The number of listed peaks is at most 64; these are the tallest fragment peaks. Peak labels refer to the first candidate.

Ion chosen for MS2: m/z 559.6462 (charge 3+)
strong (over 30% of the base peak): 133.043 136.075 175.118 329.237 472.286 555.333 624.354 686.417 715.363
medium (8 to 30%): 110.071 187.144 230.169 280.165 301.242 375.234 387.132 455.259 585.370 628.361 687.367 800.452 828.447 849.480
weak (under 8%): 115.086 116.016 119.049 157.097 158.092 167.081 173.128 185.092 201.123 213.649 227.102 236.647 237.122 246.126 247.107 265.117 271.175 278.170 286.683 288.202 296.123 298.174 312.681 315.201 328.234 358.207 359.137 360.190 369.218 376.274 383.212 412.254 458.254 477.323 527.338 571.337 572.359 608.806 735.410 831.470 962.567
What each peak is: 133.043: Imm-C(cam); 136.075: Imm-Y; 157.097: internal PS-CO; 158.092: y1-NH3; 167.081: internal PS-H2O; 173.128: internal SL-CO; 175.118: y1; 185.092: internal PS; 201.123: internal SL; 227.102: internal PE; 230.169: whole tag; 236.647: y4++; 237.122: internal YT-CO; 247.107: internal YT-H2O; 265.117: internal YT; 271.175: y2-NH3; 280.165: internal LPS-H2O; 288.202: y2; 298.174: internal LPS; 301.242: a1; 329.237: b1; 358.207: y3-NH3; 375.234: y3; 387.132: internal PEC(cam); 455.259: y4-NH3; 472.286: y4; 527.338: a3; 555.333: b3; 585.370: y5; 686.417: y6; 687.367: a4; 715.363: b4; 800.452: a5; 828.447: b5; 831.470: y7-H2O; 849.480: y7; 962.567: y8
ID: (tmt)-VPEC(cam)LYTLPSLR
Confidence: confident
Close rivals: none close
PTMs: a TMT 6/10/11-plex tag on the N-terminus and carbamidomethylation on C4
Calculated monoisotopic mass: 1675.9170 Da
Intensity explained: 80%
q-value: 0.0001
Order not fixed by the main ion series: P2-E3

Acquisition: This one is from Homo sapiens. The sample: strain: A549; material: cells; time: 3 days after transfection; medium: DMEM with 10% fetal calf serum; mixed conditions: siControl and siKMT9alpha knock-down, 4 replicates each. The digest was prepared with trypsin. Recorded with HCD fragmentation (instrument: Q Exactive).